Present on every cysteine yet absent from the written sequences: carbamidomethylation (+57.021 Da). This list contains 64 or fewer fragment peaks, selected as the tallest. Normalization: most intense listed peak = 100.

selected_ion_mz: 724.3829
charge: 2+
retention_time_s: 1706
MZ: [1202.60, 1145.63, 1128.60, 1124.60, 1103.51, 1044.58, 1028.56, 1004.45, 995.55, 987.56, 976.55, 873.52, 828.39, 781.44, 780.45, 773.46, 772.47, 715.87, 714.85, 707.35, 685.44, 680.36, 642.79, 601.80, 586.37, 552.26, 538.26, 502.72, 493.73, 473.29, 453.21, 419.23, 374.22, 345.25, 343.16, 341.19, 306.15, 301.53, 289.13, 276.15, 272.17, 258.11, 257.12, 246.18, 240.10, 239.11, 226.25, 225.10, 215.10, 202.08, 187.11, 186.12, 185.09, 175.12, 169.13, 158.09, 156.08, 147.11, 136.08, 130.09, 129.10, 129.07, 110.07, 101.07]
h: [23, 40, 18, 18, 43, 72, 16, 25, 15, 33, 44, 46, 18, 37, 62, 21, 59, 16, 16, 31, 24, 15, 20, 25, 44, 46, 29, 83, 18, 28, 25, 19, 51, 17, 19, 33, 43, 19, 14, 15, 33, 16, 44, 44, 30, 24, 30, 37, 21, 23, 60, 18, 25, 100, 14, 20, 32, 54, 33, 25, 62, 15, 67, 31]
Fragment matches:
m/z 147.11: y1
m/z 246.18: y2
m/z 345.25: y3
m/z 995.55: y9
m/z 1124.60: y10
m/z 225.10: b2
m/z 453.21: b4
m/z 1004.45: b9
m/z 502.72: b9^2
m/z 1103.51: b10
m/z 552.26: b10^2
m/z 1202.60: b11
m/z 601.80: b11^2
m/z 129.10: y1-H2O
m/z 130.09: y1-NH3
m/z 493.73: b9-H2O^2
m/z 715.87: p-NH3^2
m/z 110.07: imm. H
Candidate: HSVEHEIDGVVVK
Conf.: 99%
Could also be: nothing close
Formula: C63H102N18O21
Share of listed intensity explained: 31%
Backbone bonds with an ion: 7 of 12
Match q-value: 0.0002
Source protein: DNA ligase (ligA, A0ABY6IFE1)
Organism: Streptomyces peucetius
Stretches of unproven order: H1-S2, H5-G9

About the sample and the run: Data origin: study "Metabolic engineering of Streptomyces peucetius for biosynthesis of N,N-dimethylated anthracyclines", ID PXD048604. The sample derives from Streptomyces peucetius subsp. caesius. The digestion used trypsin. Data were collected with HCD fragmentation on Q Exactive HF.